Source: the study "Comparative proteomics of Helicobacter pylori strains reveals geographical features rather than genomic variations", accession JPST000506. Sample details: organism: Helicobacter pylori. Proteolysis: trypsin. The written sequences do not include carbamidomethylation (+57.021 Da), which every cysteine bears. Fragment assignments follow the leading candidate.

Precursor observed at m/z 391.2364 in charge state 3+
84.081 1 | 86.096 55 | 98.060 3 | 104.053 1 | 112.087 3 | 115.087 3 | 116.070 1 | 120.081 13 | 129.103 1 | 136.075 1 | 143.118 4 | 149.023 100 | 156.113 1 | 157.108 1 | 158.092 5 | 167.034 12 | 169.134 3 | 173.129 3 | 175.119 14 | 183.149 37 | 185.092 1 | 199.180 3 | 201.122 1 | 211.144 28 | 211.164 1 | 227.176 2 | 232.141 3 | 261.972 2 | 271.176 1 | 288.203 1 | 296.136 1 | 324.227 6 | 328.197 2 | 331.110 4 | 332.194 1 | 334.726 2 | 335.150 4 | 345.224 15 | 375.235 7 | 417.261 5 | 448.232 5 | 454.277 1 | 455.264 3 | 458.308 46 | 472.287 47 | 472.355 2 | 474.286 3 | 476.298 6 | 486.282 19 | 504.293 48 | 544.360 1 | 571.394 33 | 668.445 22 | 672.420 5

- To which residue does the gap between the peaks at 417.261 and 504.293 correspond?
  It works out to 87.032, which fits serine (S) (residue mass 87.032).

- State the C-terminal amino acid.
  The residue is arginine (R).

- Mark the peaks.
  - 175.119: y1
- 288.203: y2
- 375.235: y3
- 472.287: y4
- 417.261: b3
- 504.293: b4
- 157.108: y1-H2O
- 158.092: y1-NH3
- 271.176: y2-NH3
- 454.277: y4-H2O
- 455.264: y4-NH3
- 486.282: b4-H2O
- 476.298: a4
- 86.096: immonium L/I
- 112.087: immonium R-NH3
- 120.081: immonium F

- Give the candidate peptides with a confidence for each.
  RLFSPVPSLR
Match confidence: confident, 99%
Probably mixed in: IPLIIGR [z=2] - b2 211.144, y2 232.141, b3 324.227, y3 345.224, y4 458.308, y5 571.394, y6 668.445